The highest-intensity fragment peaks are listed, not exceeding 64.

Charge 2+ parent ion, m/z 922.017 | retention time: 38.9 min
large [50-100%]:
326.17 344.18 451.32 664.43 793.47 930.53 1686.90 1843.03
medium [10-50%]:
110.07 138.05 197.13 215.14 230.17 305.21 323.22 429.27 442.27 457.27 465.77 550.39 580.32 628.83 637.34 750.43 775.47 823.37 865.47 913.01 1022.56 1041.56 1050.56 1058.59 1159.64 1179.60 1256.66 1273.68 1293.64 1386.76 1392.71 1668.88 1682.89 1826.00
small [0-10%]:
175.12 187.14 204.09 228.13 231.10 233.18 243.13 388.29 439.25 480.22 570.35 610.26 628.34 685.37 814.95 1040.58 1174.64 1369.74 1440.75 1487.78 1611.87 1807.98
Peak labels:
| m/z | ion |
|---|---|
| 110.07 | Imm-H |
| 187.14 | a2 |
| 197.13 | b2-H2O |
| 215.14 | b2 |
| 228.13 | IN internal |
| 231.10 | TE internal |
| 243.13 | EI internal |
| 305.21 | tag ion |
| 326.17 | b3-H2O |
| 344.18 | b3 |
| 429.27 | a4 |
| 439.25 | b4-H2O |
| 451.32 | y1 |
| 457.27 | b4 |
| 480.22 | HENV internal |
| 550.39 | y2 |
| 570.35 | b5 |
| 580.32 | y7^2 |
| 628.34 | y8-H2O^2 |
| 628.83 | y8-NH3^2 |
| 637.34 | y8^2 |
| 664.43 | y3 |
| 685.37 | y9-NH3^2 |
| 750.43 | y10^2 |
| 775.47 | y4-H2O |
| 793.47 | y4 |
| 814.95 | y11^2 |
| 865.47 | y12^2 |
| 913.01 | parent-H2O^2 |
| 930.53 | y5 |
| 1022.56 | a9 |
| 1040.58 | y6-H2O |
| 1041.56 | y6-NH3 |
| 1050.56 | b9 |
| 1058.59 | y6 |
| 1159.64 | y7 |
| 1179.60 | b10 |
| 1256.66 | y8-NH3 |
| 1273.68 | y8 |
| 1293.64 | b11 |
| 1369.74 | y9-NH3 |
| 1386.76 | y9 |
| 1392.71 | b12 |
| 1611.87 | y11-NH3 |
| 1843.03 | parent |
Top candidate: LTEIINTQHENVK[+304.2071]
Conf.: 99%
Modifications: a TMTpro tag on K13 | Backbone bonds with an ion: 12 of 12 | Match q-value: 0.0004

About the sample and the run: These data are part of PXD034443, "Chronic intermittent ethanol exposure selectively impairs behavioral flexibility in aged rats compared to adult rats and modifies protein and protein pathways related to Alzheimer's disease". Sample origin: Rattus norvegicus. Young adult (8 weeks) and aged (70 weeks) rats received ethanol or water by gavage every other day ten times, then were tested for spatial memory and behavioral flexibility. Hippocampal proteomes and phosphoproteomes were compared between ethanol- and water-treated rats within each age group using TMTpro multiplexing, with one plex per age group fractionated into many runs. Recorded for this sample: material: hippocampus; time: young adult (8 weeks old at start); tmt mix: ethanol gavage and water gavage rats; fraction: 19. Protease for the digest: trypsin. Instrument for these spectra: Q Exactive HF.